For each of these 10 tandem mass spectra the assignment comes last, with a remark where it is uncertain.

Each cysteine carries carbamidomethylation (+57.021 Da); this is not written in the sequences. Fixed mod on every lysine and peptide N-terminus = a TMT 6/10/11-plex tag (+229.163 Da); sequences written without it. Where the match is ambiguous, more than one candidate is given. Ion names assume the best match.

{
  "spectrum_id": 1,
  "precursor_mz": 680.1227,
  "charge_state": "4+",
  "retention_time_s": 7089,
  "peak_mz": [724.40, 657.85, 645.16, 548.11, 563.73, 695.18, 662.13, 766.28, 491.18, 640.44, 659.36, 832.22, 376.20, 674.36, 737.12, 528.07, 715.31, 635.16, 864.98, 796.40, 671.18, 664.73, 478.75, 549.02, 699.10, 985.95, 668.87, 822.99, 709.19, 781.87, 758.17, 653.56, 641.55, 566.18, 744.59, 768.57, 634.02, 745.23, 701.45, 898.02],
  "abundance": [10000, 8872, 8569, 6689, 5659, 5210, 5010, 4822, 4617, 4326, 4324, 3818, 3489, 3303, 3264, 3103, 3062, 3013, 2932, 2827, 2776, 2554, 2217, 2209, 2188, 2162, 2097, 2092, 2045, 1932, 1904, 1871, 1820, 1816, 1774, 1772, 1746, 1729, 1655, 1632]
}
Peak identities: no ion series assigned
Possible peptides: no reliable match

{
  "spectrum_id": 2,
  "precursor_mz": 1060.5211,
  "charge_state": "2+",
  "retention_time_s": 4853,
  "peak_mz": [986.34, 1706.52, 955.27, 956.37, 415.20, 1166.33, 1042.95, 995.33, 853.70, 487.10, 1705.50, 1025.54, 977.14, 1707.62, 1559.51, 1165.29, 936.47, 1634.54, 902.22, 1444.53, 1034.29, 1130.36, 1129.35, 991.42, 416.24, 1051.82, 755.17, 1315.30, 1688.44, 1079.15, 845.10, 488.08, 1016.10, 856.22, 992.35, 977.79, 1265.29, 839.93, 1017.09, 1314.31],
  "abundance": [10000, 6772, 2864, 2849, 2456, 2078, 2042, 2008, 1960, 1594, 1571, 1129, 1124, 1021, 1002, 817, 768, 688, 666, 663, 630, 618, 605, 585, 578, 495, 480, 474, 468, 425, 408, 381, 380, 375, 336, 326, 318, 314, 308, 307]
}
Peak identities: no ion series assigned
Possible peptides: no reliable match

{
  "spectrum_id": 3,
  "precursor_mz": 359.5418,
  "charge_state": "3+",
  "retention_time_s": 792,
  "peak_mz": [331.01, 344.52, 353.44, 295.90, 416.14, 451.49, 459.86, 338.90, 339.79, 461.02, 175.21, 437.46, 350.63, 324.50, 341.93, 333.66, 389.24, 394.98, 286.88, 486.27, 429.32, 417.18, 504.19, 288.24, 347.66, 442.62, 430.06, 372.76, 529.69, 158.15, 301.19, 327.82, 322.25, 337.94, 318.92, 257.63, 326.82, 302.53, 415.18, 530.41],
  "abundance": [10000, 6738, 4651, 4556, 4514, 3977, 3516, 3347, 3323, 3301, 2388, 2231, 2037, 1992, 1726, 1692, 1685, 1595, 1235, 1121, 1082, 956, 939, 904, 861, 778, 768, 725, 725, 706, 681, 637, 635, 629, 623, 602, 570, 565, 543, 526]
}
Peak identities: no ion series assigned
Possible peptides: no reliable match

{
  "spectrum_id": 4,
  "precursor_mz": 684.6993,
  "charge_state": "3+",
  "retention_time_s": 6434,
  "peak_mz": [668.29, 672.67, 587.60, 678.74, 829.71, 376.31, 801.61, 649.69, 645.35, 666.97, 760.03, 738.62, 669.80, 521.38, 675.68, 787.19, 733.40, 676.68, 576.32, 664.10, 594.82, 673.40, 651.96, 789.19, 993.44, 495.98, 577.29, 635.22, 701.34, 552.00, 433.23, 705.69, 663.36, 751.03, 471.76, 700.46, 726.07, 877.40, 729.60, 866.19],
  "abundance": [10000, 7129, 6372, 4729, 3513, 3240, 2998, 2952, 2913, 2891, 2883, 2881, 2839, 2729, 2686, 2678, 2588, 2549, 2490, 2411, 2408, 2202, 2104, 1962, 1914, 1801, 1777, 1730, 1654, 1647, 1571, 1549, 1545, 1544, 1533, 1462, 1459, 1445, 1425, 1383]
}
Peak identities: y3 at 433.23; y5 at 635.22; y8 at 993.44; y11++ at 664.10; b9++ at 594.82; b10++ at 645.35; b12++ at 760.03; b8-H2O++ at 521.38; b11-H2O++ at 700.46; b12-H2O++ at 751.03; b13-H2O++ at 801.61; b14-H2O++ at 866.19; p-H2O+++ at 678.74
Possible peptides:
1. VGNILFSVETQTTEER (unlikely, 35%)

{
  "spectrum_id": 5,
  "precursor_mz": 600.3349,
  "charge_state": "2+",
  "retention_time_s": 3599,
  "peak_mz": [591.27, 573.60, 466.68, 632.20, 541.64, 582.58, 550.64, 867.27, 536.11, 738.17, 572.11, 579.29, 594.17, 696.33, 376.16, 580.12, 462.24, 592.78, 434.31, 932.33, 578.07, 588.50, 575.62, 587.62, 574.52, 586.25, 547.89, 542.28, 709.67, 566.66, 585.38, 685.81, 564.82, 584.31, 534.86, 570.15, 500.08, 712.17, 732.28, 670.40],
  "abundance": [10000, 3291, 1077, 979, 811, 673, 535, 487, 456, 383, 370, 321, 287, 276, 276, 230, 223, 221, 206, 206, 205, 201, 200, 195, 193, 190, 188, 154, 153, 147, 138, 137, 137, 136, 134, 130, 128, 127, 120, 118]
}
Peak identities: no ion series assigned
Possible peptides: none found

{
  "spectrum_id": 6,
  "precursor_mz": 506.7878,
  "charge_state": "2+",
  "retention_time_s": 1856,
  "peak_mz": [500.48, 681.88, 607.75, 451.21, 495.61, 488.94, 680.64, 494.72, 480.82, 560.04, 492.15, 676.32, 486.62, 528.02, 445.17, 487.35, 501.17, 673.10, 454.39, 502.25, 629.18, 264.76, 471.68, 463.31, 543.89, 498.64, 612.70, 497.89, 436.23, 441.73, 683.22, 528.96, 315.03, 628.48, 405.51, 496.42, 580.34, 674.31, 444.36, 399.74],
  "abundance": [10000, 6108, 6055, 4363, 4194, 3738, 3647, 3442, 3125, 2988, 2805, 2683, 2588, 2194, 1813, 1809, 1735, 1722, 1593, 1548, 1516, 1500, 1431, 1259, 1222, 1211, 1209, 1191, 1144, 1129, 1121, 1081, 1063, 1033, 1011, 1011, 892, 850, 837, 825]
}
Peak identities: no ion series assigned
Possible peptides: unidentified

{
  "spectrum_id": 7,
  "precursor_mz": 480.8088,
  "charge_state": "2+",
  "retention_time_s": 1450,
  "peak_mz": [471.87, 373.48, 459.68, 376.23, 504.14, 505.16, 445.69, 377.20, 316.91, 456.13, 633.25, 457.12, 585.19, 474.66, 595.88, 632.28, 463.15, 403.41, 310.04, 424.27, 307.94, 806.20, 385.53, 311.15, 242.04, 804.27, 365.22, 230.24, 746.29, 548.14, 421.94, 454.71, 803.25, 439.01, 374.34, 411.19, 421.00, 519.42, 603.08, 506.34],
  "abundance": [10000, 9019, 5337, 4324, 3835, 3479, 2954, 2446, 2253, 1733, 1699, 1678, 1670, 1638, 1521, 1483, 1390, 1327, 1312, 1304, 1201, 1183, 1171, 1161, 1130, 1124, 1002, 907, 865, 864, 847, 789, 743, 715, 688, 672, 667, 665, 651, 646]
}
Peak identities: no ion series assigned
Possible peptides: unidentified

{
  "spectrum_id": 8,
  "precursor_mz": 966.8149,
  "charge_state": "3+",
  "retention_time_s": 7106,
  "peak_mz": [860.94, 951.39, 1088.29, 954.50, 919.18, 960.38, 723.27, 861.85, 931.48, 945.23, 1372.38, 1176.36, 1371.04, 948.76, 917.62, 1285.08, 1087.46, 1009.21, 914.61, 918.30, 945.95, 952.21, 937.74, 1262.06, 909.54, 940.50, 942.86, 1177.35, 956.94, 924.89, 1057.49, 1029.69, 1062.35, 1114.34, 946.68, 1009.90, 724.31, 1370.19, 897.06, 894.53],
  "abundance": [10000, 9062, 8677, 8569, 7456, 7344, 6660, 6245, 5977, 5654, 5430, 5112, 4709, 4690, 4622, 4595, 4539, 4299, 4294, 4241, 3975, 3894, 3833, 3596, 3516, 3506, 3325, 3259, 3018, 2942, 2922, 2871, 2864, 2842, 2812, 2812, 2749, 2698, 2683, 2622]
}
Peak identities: no ion series assigned
Possible peptides: unassigned

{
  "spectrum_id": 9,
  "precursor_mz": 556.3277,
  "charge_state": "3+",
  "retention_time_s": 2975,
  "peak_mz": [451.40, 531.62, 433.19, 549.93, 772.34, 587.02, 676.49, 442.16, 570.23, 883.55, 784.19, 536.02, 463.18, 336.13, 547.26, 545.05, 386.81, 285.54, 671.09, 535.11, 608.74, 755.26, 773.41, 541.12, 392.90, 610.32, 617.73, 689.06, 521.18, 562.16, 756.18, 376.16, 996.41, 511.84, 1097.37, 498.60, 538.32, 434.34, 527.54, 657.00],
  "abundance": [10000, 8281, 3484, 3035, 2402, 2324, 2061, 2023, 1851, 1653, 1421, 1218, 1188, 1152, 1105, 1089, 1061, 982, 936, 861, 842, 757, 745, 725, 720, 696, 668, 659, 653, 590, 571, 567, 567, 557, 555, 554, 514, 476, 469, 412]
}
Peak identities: y1 at 376.16; y2 at 433.19; y3 at 570.23; y3++ at 285.54; y4 at 671.09; y4++ at 336.13; b7 at 996.41; b8 at 1097.37; b9-H2O++ at 608.74; y6++ or b6++ at 442.16; b5 or y5 at 784.19; y6 or b6 at 883.55; y2 13C at 434.34
Possible peptides:
1. WAAPEVITHGK (probable, 85%)
Mods: only the fixed ones
Chemical formula: C72[13C]8H125N17[15N]2O19
Intensity explained: 27%
Order not shown by the fragments: W1-I7

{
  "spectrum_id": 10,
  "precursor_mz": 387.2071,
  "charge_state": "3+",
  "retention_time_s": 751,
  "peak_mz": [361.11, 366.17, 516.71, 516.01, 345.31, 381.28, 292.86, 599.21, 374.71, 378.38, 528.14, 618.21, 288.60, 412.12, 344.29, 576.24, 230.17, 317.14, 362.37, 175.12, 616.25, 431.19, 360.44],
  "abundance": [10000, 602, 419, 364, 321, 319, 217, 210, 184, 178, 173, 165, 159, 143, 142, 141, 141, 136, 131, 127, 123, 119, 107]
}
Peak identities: y2 at 361.11; p-H2O+++ at 381.28
Possible peptides:
1. SNPGDVWR (probable, 90%)
Mods: only the fixed ones
Chemical formula: C48[13C]4H79N14[15N]O15
Intensity explained: 71%
Order not shown by the fragments: S1-V6, W7-R8

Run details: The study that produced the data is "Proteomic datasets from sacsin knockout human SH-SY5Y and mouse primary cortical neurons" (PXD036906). Biological source: Mus musculus. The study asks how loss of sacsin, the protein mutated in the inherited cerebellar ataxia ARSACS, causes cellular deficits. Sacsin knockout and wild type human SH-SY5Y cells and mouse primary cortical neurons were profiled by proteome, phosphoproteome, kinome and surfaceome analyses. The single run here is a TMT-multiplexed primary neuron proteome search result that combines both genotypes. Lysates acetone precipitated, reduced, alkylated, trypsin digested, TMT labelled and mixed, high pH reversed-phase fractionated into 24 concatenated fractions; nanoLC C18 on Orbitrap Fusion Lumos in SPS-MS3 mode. Protein cleavage by trypsin. How were the ions fragmented? By CID. The fragment scans are low resolution (about ±0.5 m/z).